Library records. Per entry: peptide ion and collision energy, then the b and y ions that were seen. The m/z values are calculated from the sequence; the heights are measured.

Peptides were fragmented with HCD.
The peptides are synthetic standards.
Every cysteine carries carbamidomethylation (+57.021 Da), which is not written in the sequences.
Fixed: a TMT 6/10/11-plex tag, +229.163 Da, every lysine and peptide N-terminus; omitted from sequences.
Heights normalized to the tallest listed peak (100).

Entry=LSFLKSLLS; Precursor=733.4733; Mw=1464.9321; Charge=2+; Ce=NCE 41
343.254  77.0 b1
430.286  68.0 b2
524.352  53.0 b5(2+)
567.868  100.0 b6(2+)
577.355  81.0 b3
624.410  50.0 b7(2+)
680.952  22.0 b8(2+)
690.439  75.0 b4
776.508  42.0 y5
889.592  34.0 y6
1036.660  13.0 y7
1123.692  31.0 y8

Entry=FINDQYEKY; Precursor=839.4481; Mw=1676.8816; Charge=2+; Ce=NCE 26
377.239  37.0 b1
490.323  29.0 b2
539.339  31.0 y2
604.366  13.0 b3
668.382  14.0 y3
719.393  100.0 b4
748.911  79.0 b8(2+)
831.445  60.0 y4
847.451  20.0 b5
959.504  76.0 y5
1010.514  12.0 b6
1074.531  17.0 y6
1139.557  27.0 b7
1188.573  41.0 y7
1301.657  36.0 y8

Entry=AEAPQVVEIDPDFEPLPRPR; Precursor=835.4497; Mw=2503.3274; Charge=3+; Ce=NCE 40
175.119  14.0 y1
263.166  9.0 y4(2+)
272.172  17.0 y2
301.207  15.0 b1
319.708  1.0 y5(2+)
368.235  45.0 y6(2+)
428.273  2.0 y3
430.250  50.0 b2
432.756  4.0 y7(2+)
501.287  100.0 b3
506.290  38.0 y8(2+)
525.326  20.0 y4
563.804  3.0 y9(2+)
598.340  10.0 b4
612.330  47.0 y10(2+)
638.410  4.0 y5
726.398  93.0 b5
735.462  40.0 y6
825.467  45.0 b6
864.505  4.0 y7
924.535  13.0 b7
1011.573  13.0 y8
1053.578  15.0 b8
1126.600  4.0 y9
1165.615  1.0 b19(2+)
1166.662  1.0 b9
1223.653  20.0 y10
1281.689  7.0 b10